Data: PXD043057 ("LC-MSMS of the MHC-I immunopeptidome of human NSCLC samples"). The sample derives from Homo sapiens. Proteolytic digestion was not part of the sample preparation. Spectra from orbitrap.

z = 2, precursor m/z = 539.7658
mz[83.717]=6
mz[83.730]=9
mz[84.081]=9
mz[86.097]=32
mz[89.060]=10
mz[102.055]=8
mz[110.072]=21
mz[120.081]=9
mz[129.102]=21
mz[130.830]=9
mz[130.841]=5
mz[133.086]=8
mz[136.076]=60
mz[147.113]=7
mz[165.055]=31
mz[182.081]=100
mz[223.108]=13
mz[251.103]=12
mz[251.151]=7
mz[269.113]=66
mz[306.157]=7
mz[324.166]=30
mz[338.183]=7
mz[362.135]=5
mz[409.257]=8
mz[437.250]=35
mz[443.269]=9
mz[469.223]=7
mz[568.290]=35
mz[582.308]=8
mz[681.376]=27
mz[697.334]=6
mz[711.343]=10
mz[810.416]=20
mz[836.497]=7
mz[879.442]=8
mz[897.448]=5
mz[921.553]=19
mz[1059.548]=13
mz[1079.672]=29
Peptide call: VSHIMLESY
Match probability: 0.99
Close rivals: none
Formula: C48H75N11O15S; Precursor error: +0.5 ppm; Bond coverage: 6 of 8; Protein's organism: Homo sapiens; Neutral mass: 1077.517 Da
Annotation:
| m/z | ion |
|---|---|
| 182.081 | y1 |
| 269.113 | y2 |
| 136.076 | immonium Y |
| 437.250 | b4 |
| 568.290 | b5 |
| 86.097 | immonium L/I |
| 324.166 | b3 |
| 681.376 | b6 |
| 110.072 | immonium H |
| 810.416 | b7 |
| 251.103 | y2-H2O |
| 102.055 | immonium E |
| 879.442 | b8-H2O |
| 409.257 | a4 |
| 338.183 | internal SHI |
| 306.157 | b3-H2O |
| 469.223 | internal SHIM |
| 251.151 | internal HI |
| 897.448 | b8 |